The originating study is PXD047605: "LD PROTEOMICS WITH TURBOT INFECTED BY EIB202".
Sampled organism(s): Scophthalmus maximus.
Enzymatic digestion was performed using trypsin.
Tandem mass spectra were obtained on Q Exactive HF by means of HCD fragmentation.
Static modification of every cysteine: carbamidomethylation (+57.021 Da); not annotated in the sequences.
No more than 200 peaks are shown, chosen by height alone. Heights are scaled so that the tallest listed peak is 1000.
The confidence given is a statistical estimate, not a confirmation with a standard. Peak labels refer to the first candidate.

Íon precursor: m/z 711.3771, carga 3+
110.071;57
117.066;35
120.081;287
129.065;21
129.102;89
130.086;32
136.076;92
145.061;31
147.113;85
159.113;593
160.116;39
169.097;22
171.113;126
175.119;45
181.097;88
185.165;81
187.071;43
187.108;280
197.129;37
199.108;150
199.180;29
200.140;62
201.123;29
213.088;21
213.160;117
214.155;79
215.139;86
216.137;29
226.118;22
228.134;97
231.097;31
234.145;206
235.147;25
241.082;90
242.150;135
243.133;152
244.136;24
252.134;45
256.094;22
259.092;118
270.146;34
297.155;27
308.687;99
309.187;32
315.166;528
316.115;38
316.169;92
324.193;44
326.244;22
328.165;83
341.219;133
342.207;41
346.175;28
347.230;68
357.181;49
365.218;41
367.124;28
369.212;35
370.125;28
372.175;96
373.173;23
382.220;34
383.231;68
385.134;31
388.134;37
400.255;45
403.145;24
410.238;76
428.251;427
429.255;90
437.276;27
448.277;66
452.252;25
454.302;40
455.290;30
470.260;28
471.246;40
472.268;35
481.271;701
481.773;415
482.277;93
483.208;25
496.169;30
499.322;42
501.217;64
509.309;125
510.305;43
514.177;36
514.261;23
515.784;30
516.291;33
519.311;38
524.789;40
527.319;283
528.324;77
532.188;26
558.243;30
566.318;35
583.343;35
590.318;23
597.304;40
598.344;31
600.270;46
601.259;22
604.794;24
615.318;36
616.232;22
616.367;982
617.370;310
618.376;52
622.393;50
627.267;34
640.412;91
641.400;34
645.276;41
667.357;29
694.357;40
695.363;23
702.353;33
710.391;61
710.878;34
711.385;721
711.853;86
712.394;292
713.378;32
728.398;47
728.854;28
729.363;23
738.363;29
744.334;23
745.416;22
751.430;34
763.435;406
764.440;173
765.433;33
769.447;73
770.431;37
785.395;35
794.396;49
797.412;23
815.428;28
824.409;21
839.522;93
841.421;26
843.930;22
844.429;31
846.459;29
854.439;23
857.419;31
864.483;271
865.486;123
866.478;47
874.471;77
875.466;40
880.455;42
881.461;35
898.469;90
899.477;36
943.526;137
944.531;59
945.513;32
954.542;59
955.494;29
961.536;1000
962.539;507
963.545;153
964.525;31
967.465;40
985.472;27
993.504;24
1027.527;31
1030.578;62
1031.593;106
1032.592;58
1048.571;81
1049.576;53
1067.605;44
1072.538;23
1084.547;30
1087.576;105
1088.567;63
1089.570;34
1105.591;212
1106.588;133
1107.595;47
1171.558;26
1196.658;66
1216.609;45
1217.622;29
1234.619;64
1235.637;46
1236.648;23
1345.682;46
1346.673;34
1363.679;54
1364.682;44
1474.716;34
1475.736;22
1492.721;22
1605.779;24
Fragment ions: 147.113 (y1), 234.145 (y2), 347.230 (y3), 448.277 (y4), 519.311 (y5), 616.367 (y6), 308.687 (y6++), 763.435 (y7), 382.220 (y7++), 864.483 (y8), 961.536 (y9), 481.271 (y9++), 1048.571 (y10), 524.789 (y10++), 1105.591 (y11), 1363.679 (y13), 1492.721 (y14), 187.108 (b2), 315.166 (b3), 428.251 (b4), 527.319 (b5), 769.447 (b7), 1027.527 (b9), 1084.547 (b10), 129.102 (y1-H2O), 130.086 (y1-NH3), 216.137 (y2-H2O), 943.526 (y9-H2O), 472.268 (y9-H2O++), 515.784 (y10-H2O++), 1087.576 (y11-H2O), 1474.716 (y14-H2O), 794.396 (y15-H2O++), 843.930 (y16-H2O++), 844.429 (y16-NH3++), 169.097 (b2-H2O), 297.155 (b3-H2O), 410.238 (b4-H2O), 509.309 (b5-H2O), 622.393 (b6-H2O), 751.430 (b7-H2O), 159.113 (a2), 400.255 (a4), 499.322 (a5), 117.066 (internal GS-CO), 145.061 (internal GS), 171.113 (internal PT-CO), 181.097 (internal PT-H2O), 185.165 (internal LV-CO), 187.071 (internal EG), 197.129 (internal TI-H2O), 199.108 (internal PT), 200.140 (internal VQ-CO), 201.123 (internal IS), 213.160 (internal LV), 214.155 (internal QL-CO), 215.139 (internal TI), 228.134 (internal VQ), 231.097 (internal EE-CO), 241.082 (internal EE-H2O), 242.150 (internal QL), 243.133 (internal LE), 252.134 (internal PAT-H2O), 259.092 (internal EE), 270.146 (internal PAT), 316.115 (internal EEG), 326.244 (internal LVL), 328.165 (internal PTF-H2O), 341.219 (internal VQL), 346.175 (internal PTF), 370.125 (internal EEE-H2O), 372.175 (internal LEE), 383.231 (internal PATI), 388.134 (internal EEE), 403.145 (internal EEGS), 454.302 (internal QLVL), 455.290 (internal LVLE), 470.260 (internal PATIS), 471.246 (internal VLEE), 501.217 (internal LEEE), 615.318 (internal PTFPAT), 120.081 (Imm-F), 160.116 (a2 13C), 235.147 (y2 13C), 244.136 (internal LE 13C), 309.187 (y6++ 13C), 316.169 (b3 13C), 429.255 (b4 13C), 481.773 (y9++ 13C), 482.277 (y9++ 13C2), 528.324 (b5 13C), 617.370 (y6 13C), 618.376 (y6 13C2), 764.440 (y7 13C), 865.486 (y8 13C), 944.531 (y9-H2O 13C), 962.539 (y9 13C), 963.545 (y9 13C2), 1049.576 (y10 13C), 1106.588 (y11 13C), 1107.595 (y11 13C2), 1364.682 (y13 13C)
Possible identities: {"SVQLVLEEEGSPTFPATISK": "99%"}
Mods: none
Formula: C95H154N22O33
Precursor error: +2.2 ppm
Bond coverage: 17 of 19
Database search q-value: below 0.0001
Observed mass: 2131.109 Da